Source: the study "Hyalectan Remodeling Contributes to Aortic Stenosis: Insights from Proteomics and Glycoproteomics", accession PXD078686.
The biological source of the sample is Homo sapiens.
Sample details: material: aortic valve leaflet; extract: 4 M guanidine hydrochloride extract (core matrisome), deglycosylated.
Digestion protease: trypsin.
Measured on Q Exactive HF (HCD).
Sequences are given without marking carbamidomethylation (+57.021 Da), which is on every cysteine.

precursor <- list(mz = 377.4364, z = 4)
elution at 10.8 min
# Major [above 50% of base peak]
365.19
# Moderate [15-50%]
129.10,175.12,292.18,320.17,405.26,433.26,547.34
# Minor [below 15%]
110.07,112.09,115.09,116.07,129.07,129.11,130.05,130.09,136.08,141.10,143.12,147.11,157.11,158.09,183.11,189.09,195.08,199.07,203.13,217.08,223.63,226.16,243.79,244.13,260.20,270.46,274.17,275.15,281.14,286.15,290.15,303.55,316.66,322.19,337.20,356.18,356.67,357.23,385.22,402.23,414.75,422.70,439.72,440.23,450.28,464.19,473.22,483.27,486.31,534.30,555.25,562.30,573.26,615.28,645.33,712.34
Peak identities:
112.09 Imm-R-NH3
129.11 a1
136.08 Imm-Y
157.11 y1-H2O
158.09 y1-NH3
175.12 y1
189.09 int TD-CO
199.07 int TD-H2O
217.08 int TD
223.63 y3++
243.79 y6+++
281.14 y4++
290.15 y2
292.18 a2
316.66 y5++
320.17 b2
356.18 y6-H2O++
356.67 y6-NH3++
365.19 y6++
405.26 a3
422.70 y7++
433.26 b3
440.23 int PAN[Deamidated]R
473.22 y8++
534.30 a4
555.25 int PAN[Deamidated]RD
562.30 b4
615.28 y5-NH3
645.33 b5-H2O
712.34 y6-NH3
Proposed peptide: RYIETDPAN[Deamidated]RDR
Certainty: high
Runners-up: none in contention
Elemental formula: C62H99N21O23
Calculated monoisotopic mass: 1505.7223 Da
Precursor error: -3.8 ppm
Intensity explained: 63%
Stretches of unproven order: R1-Y2